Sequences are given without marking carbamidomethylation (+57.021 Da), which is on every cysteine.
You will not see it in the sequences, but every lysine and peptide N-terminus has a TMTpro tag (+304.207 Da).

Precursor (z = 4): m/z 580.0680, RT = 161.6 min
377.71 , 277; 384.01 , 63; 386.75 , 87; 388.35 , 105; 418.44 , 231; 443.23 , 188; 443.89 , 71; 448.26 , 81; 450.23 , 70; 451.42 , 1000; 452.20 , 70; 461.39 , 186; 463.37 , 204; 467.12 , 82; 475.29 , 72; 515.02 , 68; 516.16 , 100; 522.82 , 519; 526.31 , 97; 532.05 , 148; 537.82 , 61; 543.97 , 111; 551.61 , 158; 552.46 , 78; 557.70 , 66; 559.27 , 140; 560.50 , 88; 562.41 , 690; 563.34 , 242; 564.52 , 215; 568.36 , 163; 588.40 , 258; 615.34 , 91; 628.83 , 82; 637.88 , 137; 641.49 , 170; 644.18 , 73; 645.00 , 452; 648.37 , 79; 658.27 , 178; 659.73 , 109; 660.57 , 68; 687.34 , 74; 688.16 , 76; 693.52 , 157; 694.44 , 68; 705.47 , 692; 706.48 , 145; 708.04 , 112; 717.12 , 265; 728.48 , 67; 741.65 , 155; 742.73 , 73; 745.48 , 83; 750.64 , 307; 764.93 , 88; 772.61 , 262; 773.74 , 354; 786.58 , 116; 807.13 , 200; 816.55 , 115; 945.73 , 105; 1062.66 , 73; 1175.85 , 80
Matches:
* IGPSILNSDLANLGAECLR | very strong
PTMs: only the fixed ones; Molecular formula: C93[13C]7H170N26[15N]2O32S; Calculated mass: 2316.2432 Da; Error: -0.1 ppm; Share of listed intensity explained: 34%; Bond coverage: 10 of 18; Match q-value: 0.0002; Protein match: Ribulose-phosphate 3-epimerase (RPE, Q96AT9); Species: Homo sapiens; Residues whose order the peaks leave open: P3-I5, N7-L10, A15-E16, C17-R19
Assigned peaks: 705.47: y6, 773.74: y14(2+), 750.64: b12(2+), 717.12: y13(2+), 772.61: b5, 418.44: b1, 807.13: b13(2+), 658.27: b10(2+), 641.49: b4-H2O, 693.52: b11(2+), 741.65: b12-H2O(2+), 706.48: y6 iso1, 559.27: y10(2+) or y4-H2O, 659.73: y12(2+) or b4, 467.12: y8(2+), 448.26: y3, 648.37: y5, 687.34: y6-H2O, 475.29: b2

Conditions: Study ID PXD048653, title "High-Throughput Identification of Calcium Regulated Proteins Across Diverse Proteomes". Source species: Homo sapiens. The sample: strain: HEK293T; material: cell lysate, soluble fraction after heating; treatment: thermal gradient 42-62 °C (PISA). Digestion of the proteins employed trypsin. Fragmentation was carried out by CID, with Orbitrap Eclipse as the instrument. Fragments were measured at unit resolution, so match them within 0.5 m/z.